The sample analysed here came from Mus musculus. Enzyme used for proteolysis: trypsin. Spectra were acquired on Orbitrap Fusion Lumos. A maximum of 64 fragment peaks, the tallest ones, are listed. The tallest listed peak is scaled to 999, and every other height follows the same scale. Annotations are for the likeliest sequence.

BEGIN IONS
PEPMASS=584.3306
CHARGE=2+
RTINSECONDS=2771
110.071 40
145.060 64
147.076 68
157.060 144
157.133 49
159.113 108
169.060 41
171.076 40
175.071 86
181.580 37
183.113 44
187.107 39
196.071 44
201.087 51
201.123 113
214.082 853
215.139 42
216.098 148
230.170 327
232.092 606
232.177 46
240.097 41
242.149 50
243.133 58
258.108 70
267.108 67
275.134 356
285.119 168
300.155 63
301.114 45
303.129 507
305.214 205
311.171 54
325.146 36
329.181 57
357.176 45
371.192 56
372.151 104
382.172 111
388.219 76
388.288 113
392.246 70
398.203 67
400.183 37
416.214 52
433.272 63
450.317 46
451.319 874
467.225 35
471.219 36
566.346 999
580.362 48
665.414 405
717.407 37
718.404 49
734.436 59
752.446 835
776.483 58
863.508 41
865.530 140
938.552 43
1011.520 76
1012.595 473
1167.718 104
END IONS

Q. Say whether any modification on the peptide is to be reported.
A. Yes. To report: a TMTpro tag on K9.

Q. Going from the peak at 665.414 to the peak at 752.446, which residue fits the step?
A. Observed 87.032, residue mass 87.032, matched to serine (S).

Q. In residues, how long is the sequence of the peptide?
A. A total of 9 residues.

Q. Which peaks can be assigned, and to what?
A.
m/z 145.060: internal SG
m/z 147.076: a2
m/z 157.060: b2-H2O
m/z 159.113: internal SV-CO
m/z 175.071: b2
m/z 183.113: internal LS-H2O
m/z 187.107: internal SV
m/z 201.123: internal LS
m/z 214.082: b3-H2O
m/z 216.098: internal SGA
m/z 232.092: b3
m/z 242.149: internal GAL
m/z 275.134: a4
m/z 285.119: b4-H2O
m/z 303.129: b4
m/z 305.214: tag ion
m/z 329.181: internal SGAL
m/z 388.219: a5
m/z 398.203: b5-H2O
m/z 416.214: b5
m/z 433.272: y5²⁺
m/z 451.319: y1
m/z 566.346: y2
m/z 665.414: y3
m/z 734.436: y4-H2O
m/z 752.446: y4
m/z 865.530: y5

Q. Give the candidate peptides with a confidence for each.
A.
* SSGALSVDK[+304.2071], probability 0.99